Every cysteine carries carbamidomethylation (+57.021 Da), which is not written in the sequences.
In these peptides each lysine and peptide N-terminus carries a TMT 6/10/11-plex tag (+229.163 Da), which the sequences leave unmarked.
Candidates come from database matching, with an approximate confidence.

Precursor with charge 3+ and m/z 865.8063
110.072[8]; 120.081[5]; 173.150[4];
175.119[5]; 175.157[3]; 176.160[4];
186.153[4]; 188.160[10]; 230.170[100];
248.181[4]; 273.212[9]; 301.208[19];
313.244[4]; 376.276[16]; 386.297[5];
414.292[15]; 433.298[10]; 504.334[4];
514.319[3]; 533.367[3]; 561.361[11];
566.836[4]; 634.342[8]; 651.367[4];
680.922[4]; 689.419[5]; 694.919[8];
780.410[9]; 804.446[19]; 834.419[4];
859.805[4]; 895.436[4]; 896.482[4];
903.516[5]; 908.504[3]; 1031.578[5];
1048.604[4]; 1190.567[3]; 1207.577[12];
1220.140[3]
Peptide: ALFQDVQKPSQDEW[+31.9898]GK
Estimated confidence: very likely
Mods: dioxidation on W14; Elemental formula: C108[13C]12H186N25[15N]3O35; Precursor mass error: +0.8 ppm
Fragment annotation: 376.28 [y1], 433.30 [y2], 651.37 [y3], 780.41 [y4], 895.44 [y5], 1207.58 [y8], 896.48 [y11++], 301.21 [b1], 414.29 [b2], 561.36 [b3], 689.42 [b4], 804.45 [b5], 903.52 [b6], 1031.58 [b7], 694.92 [b8++], 908.50 [b12++], 634.34 [y3-NH3], 273.21 [a1], 386.30 [a2], 533.37 [a3], 859.81 [precursor-H2O+++], 120.08 [immonium F], 230.17 [cleaved tag]

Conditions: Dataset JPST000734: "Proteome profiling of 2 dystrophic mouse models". Organism: Mus musculus. Recorded for this sample: strain: C57BL/6 background; material: tibialis anterior muscle; health: mixed: healthy and Duchenne muscular dystrophy models; time: 16 weeks of age; multiplexed genotypes: wild type, mdx, mdx52 (3 mice each); fraction: IEF fraction 55. Enzyme used for proteolysis: trypsin. The instrument in this experiment was Q Exactive; ions were fragmented by HCD.